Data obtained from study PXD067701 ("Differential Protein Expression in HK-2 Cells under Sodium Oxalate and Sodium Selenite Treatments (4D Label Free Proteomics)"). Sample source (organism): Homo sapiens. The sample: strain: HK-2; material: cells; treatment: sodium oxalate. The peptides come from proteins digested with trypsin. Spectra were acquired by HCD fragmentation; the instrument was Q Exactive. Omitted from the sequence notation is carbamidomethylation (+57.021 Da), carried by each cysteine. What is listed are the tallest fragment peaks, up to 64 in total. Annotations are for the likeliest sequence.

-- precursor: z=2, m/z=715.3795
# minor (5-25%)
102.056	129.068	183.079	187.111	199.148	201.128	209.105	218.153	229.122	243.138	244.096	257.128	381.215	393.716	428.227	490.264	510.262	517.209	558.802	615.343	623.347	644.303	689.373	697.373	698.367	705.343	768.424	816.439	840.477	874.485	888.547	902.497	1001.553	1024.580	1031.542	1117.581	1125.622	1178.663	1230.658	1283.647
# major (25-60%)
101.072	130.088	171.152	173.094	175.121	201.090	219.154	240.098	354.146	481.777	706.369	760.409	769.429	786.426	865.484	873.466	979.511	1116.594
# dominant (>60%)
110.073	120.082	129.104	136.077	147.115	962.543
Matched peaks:
imm(Q)	101.072
a1	102.056
imm(H)	110.073
y1-H2O	129.104
y1-NH3	130.088
imm(Y)	136.077
y1	147.115
a2	173.094
b2-H2O	183.079
b2	201.090
y2-NH3	201.128
y2	218.153
y3	381.215
y4	510.262
y9++	558.802
y10++	615.343
y5	623.347
p-H2O++	706.369
y6	760.409
y8	1001.553
y9	1116.594
b11	1283.647
What it could be:
* EAIDQLHLEYAK | 0.99
Precursor mass error: +13.7 ppm; Intensity explained: 41%; Bond coverage: 9 of 11; From protein: Alpha-actinin-4 (ACTN4, O43707); Position in protein: 524-535; Measured neutral mass: 1428.744 Da; Termini: one end was not made by the enzyme